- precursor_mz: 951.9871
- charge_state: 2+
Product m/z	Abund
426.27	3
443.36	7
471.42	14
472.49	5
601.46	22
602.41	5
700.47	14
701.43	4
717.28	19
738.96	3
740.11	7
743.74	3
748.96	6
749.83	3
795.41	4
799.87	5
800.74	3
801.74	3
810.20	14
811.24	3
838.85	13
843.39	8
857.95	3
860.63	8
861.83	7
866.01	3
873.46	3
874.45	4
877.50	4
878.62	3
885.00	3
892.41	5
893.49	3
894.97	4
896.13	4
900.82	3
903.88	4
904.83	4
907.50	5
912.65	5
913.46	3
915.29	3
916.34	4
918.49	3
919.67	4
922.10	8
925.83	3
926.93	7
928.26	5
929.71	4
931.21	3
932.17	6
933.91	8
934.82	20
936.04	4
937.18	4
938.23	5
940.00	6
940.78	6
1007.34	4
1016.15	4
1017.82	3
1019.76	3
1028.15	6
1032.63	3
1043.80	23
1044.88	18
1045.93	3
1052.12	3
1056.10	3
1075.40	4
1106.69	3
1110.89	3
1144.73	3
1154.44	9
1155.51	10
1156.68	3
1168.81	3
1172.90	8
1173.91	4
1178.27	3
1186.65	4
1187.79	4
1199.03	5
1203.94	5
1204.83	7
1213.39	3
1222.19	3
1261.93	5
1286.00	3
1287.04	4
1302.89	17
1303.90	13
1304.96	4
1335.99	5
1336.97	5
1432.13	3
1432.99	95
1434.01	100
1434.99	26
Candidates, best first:
1. NLGWPYEPFVVPEEVK - 0.99
PTMs: none
Elemental formula: C92H131N19O25
Monoisotopic mass: 1901.9564 Da
Explained intensity: 51%
Bond coverage: 7 of 15
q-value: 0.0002
Neutral mass: 1901.960 Da
Order not shown by the fragments: N1-L2, P5-Y6, P8-V10, P12-K16
Fragment ions: 471.42 b(4)+ | 472.49 b(4)+ isotope | 601.46 y(5)+ | 602.41 y(5)+ isotope | 700.47 y(6)+ | 701.43 y(6)+ isotope | 717.28 y(12)++ | 810.20 y(13)++ | 838.85 y(14)++ | 860.63 b(7)+ | 1043.80 y(9)+ | 1044.88 y(9)+ isotope | 1172.90 y(10)+ | 1173.91 y(10)+ isotope | 1302.89 b(11)+ | 1303.90 b(11)+ isotope | 1432.99 y(12)+ | 1434.01 y(12)+ isotope

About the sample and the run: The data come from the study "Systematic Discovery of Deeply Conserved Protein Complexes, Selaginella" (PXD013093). The sample was taken from Selaginella moellendorffii. Recorded for this sample: run type: fraction series; material: green tissue; extract: native protein extract, size exclusion chromatography; fraction: SEC fraction 05. Proteolysis was carried out with trypsin. Instrument = Orbitrap Fusion Lumos. The fragment scans are low resolution (about ±0.5 m/z).